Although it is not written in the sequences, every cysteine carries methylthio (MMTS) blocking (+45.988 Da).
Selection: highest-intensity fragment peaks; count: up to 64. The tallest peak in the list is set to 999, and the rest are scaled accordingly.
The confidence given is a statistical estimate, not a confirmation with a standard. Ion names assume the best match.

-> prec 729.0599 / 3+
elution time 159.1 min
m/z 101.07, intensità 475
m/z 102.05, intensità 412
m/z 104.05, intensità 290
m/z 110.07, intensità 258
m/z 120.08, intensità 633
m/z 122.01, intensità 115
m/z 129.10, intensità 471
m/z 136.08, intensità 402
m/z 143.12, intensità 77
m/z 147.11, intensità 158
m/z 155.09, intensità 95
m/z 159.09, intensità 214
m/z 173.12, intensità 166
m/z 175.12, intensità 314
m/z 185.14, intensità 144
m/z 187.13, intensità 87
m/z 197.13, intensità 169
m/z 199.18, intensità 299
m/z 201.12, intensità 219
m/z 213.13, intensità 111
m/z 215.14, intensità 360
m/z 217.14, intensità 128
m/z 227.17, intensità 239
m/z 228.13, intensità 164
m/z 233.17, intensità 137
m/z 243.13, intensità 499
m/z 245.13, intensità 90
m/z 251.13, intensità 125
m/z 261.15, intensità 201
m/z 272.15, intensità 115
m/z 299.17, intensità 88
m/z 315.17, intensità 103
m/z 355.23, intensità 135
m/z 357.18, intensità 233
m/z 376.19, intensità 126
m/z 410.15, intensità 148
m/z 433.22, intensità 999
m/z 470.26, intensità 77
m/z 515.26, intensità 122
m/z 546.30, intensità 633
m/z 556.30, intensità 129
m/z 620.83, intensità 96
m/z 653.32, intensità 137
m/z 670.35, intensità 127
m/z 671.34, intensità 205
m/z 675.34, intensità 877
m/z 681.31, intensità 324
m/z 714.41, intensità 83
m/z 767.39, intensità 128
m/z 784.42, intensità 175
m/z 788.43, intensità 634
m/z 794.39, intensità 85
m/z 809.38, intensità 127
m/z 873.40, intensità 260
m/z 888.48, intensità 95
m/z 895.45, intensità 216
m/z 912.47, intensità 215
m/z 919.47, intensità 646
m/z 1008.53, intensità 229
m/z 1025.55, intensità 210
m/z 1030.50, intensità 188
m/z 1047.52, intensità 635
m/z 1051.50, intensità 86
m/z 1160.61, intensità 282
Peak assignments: y(1) (175.12), y(3) (376.19), y(4) (433.22), y(5) (546.30), y(6) (675.34), y(7) (788.43), y(8) (919.47), y(9) (1047.52), y(10) (1160.61), b(2) (243.13), b(3) (357.18), b(4) (470.26), b(6) (671.34), b(7) (784.42), b(8) (912.47), b(9) (1025.55), y(9)-NH3 (1030.50), y(9)-H2O++ (515.26), b(6)-H2O (653.32), b(7)-NH3 (767.39), b(8)-NH3 (895.45), b(9)-NH3 (1008.53), a(2) (215.14), int. ML-CO (217.14), int. ML (245.13), int. NLS (315.17), imm. Q (101.07), imm. E (102.05), imm. M (104.05)
Leading candidate: IENLSNLQLLQMLELGSNR - very high, 99%
PTMs: none
Elemental formula: C93H161N27O31S
Theoretical neutral mass: 2184.1573 Da
Explained intensity: 60%
From protein: Protein phosphatase 1 regulatory subunit 7 (PPP1R7, A0A8V0ZUQ4)
Location: 168-186
Organism: Gallus gallus
Stretches of unproven order: I1-E2, S5-N6, S17-N18

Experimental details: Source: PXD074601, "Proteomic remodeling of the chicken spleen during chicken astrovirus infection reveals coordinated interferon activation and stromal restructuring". The sample comes from Gallus gallus. Recorded for this sample: strain: specific-pathogen-free White Leghorn; material: spleen; time: 4 days post-infection. Proteolytic enzyme: trypsin. The measurements were made on Q Exactive.